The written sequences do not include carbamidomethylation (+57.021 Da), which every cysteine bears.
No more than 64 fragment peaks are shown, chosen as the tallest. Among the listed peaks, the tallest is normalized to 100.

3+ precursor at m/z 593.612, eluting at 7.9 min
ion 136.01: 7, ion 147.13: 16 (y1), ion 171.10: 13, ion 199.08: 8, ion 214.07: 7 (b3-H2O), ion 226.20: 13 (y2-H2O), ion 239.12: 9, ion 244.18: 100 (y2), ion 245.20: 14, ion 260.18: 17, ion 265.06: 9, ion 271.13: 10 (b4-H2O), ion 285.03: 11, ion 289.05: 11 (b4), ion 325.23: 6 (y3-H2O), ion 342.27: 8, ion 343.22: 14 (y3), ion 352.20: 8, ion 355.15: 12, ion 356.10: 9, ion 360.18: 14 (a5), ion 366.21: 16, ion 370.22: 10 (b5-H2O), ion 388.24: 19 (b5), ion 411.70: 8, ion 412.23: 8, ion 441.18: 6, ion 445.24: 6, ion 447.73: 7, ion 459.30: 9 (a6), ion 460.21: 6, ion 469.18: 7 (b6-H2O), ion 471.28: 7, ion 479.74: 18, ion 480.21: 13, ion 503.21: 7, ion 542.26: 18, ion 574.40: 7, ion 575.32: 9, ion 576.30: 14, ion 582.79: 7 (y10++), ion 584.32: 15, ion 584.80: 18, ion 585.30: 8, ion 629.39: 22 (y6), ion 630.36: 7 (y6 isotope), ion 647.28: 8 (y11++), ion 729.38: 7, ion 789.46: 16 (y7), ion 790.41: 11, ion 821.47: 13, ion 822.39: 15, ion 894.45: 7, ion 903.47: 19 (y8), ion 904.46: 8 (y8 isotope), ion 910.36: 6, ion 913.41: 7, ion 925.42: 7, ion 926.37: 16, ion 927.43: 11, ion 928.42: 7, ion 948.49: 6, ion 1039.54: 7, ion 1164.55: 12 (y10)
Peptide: GSSGVVQCTNCGQTVPK (99%)
Modified residues: only the fixed ones | Formula: C70H119N23O27S2 | Calculated mass: 1777.8087 Da | Share of listed intensity explained: 44% | Bond coverage: 10 of 16 | Order not shown by the fragments: G1-G4, C8-T9, G12-T14

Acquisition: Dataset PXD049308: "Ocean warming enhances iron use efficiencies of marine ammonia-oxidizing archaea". Taxon: Nitrosopumilus maritimus SCM1. Sample conditions: strain: SCM1; material: whole cells; medium: trace metal clean medium with 1 mM ammonia. Cleavage enzyme: trypsin. Acquired on Orbitrap Fusion. Fragments were measured at unit resolution, so match them within 0.5 m/z.